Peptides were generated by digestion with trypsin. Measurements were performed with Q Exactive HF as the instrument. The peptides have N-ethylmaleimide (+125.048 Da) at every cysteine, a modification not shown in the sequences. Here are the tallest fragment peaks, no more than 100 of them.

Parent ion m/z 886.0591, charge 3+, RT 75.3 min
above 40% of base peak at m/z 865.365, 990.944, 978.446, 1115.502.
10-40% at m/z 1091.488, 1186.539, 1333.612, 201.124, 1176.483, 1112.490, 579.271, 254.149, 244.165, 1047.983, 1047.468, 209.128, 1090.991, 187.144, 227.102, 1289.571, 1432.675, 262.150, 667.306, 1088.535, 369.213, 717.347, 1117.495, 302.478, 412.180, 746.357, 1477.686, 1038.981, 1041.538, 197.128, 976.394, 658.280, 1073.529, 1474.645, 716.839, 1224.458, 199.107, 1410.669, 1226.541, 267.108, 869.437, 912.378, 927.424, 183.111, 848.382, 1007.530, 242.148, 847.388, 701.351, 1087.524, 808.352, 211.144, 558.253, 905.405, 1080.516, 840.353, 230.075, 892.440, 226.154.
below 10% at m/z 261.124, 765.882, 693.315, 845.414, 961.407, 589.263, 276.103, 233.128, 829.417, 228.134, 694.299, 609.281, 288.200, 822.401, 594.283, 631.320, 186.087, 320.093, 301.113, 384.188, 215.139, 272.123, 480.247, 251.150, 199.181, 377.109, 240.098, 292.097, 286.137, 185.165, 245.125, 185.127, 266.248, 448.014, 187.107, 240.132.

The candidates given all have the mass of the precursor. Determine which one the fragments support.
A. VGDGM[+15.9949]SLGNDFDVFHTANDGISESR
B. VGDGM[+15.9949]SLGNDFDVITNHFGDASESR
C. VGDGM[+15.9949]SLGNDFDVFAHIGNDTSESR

Selected: C, VGDGM[+15.9949]SLGNDFDVFAHIGNDTSESR. Tally of matched b and y ions: 11 for A, 10 for B and 18 for C.

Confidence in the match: 0.99
Assignments: [(262.150, "y2"), (579.271, "y5"), (694.299, "y6"), (808.352, "y7"), (865.365, "y8"), (978.446, "y9"), (1115.502, "y10"), (558.253, "y10^2+"), (1186.539, "y11"), (1333.612, "y12"), (667.306, "y12^2+"), (1432.675, "y13"), (716.839, "y13^2+"), (905.405, "y16^2+"), (990.944, "y18^2+"), (1047.468, "y19^2+"), (1090.991, "y20^2+"), (272.123, "b3"), (245.125, "y2-NH3"), (961.407, "y9-NH3"), (412.180, "b5-CH4SO"), (658.280, "b7-H2O"), (230.075, "internal GDG"), (292.097, "internal GM[+15.9949]S"), (377.109, "internal GDGM[+15.9949]"), (717.347, "y13^2+ iso1"), (1091.488, "y20^2+ iso1")]